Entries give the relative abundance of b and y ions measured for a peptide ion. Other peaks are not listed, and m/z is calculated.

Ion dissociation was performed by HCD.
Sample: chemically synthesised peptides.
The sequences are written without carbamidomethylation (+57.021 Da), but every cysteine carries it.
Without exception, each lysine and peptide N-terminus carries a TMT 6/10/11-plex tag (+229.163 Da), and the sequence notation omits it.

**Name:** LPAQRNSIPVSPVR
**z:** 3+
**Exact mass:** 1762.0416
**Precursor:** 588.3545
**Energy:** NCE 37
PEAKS
mz 175.119 intens 100 <y1+>
mz 654.393 intens 86 <y6+>
mz 710.905 intens 71 <y13++>
mz 343.254 intens 47 <b1+>
mz 555.335 intens 43 <b8++>
mz 696.912 intens 37 <b11++>
mz 398.256 intens 18 <b5++>
mz 639.403 intens 18 <b4+>
mz 653.396 intens 18 <b10++>
mz 794.972 intens 16 <b13++>
mz 458.272 intens 12 <y4+>
mz 498.793 intens 12 <b7++>
mz 511.344 intens 12 <b3+>
mz 767.477 intens 12 <y7+>
mz 854.509 intens 12 <y8+>
mz 968.552 intens 12 <y9+>
mz 327.700 intens 8 <y6++>
mz 371.240 intens 8 <y3+>
mz 557.341 intens 8 <y5+>
mz 455.277 intens 6 <b6++>
mz 603.861 intens 6 <b9++>
//

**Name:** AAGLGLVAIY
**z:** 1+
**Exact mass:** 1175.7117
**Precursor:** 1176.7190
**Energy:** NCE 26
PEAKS
mz 995.645 intens 100 <b9+>
mz 882.561 intens 88 <b8+>
mz 811.524 intens 82 <b7+>
mz 712.456 intens 45 <b6+>
mz 542.350 intens 17 <b4+>
mz 599.371 intens 12 <b5+>
mz 372.244 intens 6 <b2+>
mz 301.207 intens 4 <b1+>
mz 429.266 intens 4 <b3+>
mz 876.519 intens 2 <y9+>
//

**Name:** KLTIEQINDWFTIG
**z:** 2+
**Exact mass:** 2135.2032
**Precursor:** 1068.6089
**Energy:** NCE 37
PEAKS
mz 757.453 intens 100 <b9++>
mz 642.918 intens 19 <b7++>
mz 699.940 intens 14 <b8++>
mz 1171.745 intens 11 <b6+>
mz 587.428 intens 10 <b1+>
mz 1043.687 intens 10 <b5+>
mz 801.560 intens 9 <b3+>
mz 914.644 intens 7 <b4+>
mz 1513.899 intens 6 <b9+>
mz 850.493 intens 4 <b10++>
mz 1284.829 intens 4 <b7+>
mz 189.123 intens 2 <y2+>
mz 1398.872 intens 2 <b8+>
mz 924.027 intens 1 <b11++>
//

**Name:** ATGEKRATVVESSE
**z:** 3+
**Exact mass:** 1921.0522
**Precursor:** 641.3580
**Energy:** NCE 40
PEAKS
mz 148.060 intens 100 <y1+>
mz 235.092 intens 99 <y2+>
mz 800.975 intens 59 <b11++>
mz 686.919 intens 46 <b9++>
mz 588.319 intens 41 <b4+>
mz 637.385 intens 31 <b8++>
mz 736.453 intens 30 <b10++>
mz 301.207 intens 28 <b1+>
mz 667.878 intens 25 <y10++>
mz 402.255 intens 16 <b2+>
mz 811.433 intens 16 <y13++>
mz 473.292 intens 15 <b5++>
mz 844.491 intens 14 <b12++>
mz 322.124 intens 13 <y3+>
mz 459.276 intens 11 <b3+>
mz 551.343 intens 9 <b6++>
mz 586.861 intens 9 <b7++>
//

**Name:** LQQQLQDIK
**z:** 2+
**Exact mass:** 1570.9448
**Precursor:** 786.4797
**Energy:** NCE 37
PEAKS
mz 489.360 intens 100 <y2+>
mz 376.276 intens 64 <y1+>
mz 1083.600 intens 55 <b7+>
mz 343.254 intens 53 <b1+>
mz 471.313 intens 48 <b2+>
mz 727.430 intens 45 <b4+>
mz 599.371 intens 34 <b3+>
mz 604.387 intens 27 <y3+>
mz 732.445 intens 26 <y4+>
mz 840.514 intens 23 <b5+>
mz 845.529 intens 22 <y5+>
mz 968.573 intens 13 <b6+>
mz 973.588 intens 10 <y6+>
mz 1196.684 intens 10 <b8+>
mz 1229.705 intens 10 <y8+>
mz 1101.646 intens 8 <y7+>
//

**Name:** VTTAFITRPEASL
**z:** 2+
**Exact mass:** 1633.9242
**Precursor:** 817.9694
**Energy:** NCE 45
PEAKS
mz 602.371 intens 100 <b4+>
mz 329.239 intens 91 <b1+>
mz 749.440 intens 67 <b5+>
mz 531.334 intens 49 <b3+>
mz 430.286 intens 38 <b2+>
mz 516.266 intens 25 <y5+>
mz 219.134 intens 16 <y2+>
mz 862.524 intens 12 <b6+>
mz 132.102 intens 8 <y1+>
mz 773.415 intens 7 <y7+>
mz 1306.700 intens 7 <y12+>
mz 672.367 intens 6 <y6+>
mz 1205.652 intens 6 <y11+>
mz 1104.605 intens 5 <y10+>
mz 673.388 intens 4 <b10++>
mz 886.499 intens 4 <y8+>
mz 963.571 intens 4 <b7+>
mz 1033.568 intens 4 <y9+>
mz 560.340 intens 3 <b8++>
mz 290.171 intens 2 <y3+>
mz 419.214 intens 1 <y4+>
mz 752.422 intens 1 <b12++>
//

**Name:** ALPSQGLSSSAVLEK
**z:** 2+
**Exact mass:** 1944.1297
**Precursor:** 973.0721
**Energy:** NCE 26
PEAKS
mz 414.291 intens 100 <b2+>
mz 1531.853 intens 62 <y13+>
mz 376.276 intens 29 <y1+>
mz 301.207 intens 26 <b1+>
mz 766.430 intens 25 <y13++>
mz 822.972 intens 20 <y14++>
mz 618.402 intens 17 <y3+>
mz 1049.604 intens 15 <y8+>
mz 1219.710 intens 14 <y10+>
mz 505.318 intens 13 <y2+>
mz 726.435 intens 12 <b5+>
mz 896.540 intens 10 <b7+>
mz 1327.742 intens 10 <b12+>
mz 1569.869 intens 10 <b14+>
mz 962.572 intens 8 <y7+>
mz 717.471 intens 7 <y4+>
mz 875.540 intens 6 <y6+>
mz 983.572 intens 6 <b8+>
mz 1440.826 intens 6 <b13+>
mz 1644.937 intens 6 <y14+>
mz 598.376 intens 5 <b4+>
mz 788.508 intens 5 <y5+>
mz 1070.604 intens 4 <b9+>
mz 1162.688 intens 4 <y9+>
mz 1228.673 intens 4 <b11+>
mz 1434.800 intens 4 <y12+>
mz 783.456 intens 3 <b6+>
mz 1157.636 intens 3 <b10+>
mz 511.344 intens 2 <b3+>
//